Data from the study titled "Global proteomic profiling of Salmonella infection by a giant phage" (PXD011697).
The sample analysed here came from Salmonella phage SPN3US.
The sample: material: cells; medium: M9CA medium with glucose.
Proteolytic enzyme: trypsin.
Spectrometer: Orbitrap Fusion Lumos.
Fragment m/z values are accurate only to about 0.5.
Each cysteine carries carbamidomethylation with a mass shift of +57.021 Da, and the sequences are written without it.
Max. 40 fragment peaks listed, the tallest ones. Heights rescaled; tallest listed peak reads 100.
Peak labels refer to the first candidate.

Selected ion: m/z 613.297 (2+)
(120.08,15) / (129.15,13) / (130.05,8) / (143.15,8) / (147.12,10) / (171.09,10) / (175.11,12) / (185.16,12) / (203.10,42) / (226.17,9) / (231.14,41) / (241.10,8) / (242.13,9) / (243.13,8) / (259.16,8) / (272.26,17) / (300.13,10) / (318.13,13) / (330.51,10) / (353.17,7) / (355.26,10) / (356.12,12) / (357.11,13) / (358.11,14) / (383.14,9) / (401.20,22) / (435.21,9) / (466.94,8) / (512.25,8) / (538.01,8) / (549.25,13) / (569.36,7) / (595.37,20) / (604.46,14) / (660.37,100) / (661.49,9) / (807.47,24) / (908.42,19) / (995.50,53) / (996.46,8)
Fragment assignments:
y1 +R: 175.11
y2 +P: 272.26
y3 +Y: 435.21
y5 +PQ: 660.37
y6 +F: 807.47
y7 +T: 908.42
y8 +S: 995.50
b2 +TE: 231.14
b3 +S: 318.13
b3-18: 300.13
b4-18: 401.20
a2: 203.10
p-18^2: 604.46
Imm-F: 120.08
y5 iso1: 661.49
y8 iso1: 996.46
Best hit: TESTFPQYPR
Assignment confidence: 99%
PTMs: none | Monoisotopic mass: 1224.5775 Da | Bond coverage: 7 of 9 | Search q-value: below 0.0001 | Order not shown by the fragments: T1-E2, P6-Q7